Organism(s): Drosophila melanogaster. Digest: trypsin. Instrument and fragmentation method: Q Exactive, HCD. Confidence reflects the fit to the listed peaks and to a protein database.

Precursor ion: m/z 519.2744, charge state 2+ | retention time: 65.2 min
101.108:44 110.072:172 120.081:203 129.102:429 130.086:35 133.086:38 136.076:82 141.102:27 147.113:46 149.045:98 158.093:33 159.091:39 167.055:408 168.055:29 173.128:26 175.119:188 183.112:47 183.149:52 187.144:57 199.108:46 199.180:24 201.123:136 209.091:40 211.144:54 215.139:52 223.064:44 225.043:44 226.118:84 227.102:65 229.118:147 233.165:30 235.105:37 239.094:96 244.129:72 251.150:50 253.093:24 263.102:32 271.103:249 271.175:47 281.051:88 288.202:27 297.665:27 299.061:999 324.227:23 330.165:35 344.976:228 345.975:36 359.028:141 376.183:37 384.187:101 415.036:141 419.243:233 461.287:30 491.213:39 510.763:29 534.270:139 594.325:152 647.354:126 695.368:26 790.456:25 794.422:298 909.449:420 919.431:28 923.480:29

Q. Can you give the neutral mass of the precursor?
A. First m/z − 1.00728, then × 2: 1036.534 Da.

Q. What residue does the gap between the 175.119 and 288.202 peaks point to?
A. Measured gap 113.083 versus residue mass 113.084: a match to leucine or isoleucine (L/I).

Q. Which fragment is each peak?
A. y1 175.119, y2 288.202, y3 419.243, y4 534.270, y5 647.354, y6 794.422, y7 909.449, b2 244.129, y1-NH3 158.093, y2-NH3 271.175, b2-H2O 226.118, b2-NH3 227.102, a1 101.108, p-NH3²⁺ 510.763, int DFL 376.183, int DFLD 491.213, imm(F) 120.081

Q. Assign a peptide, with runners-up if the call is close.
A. KDFLDMLR - 99%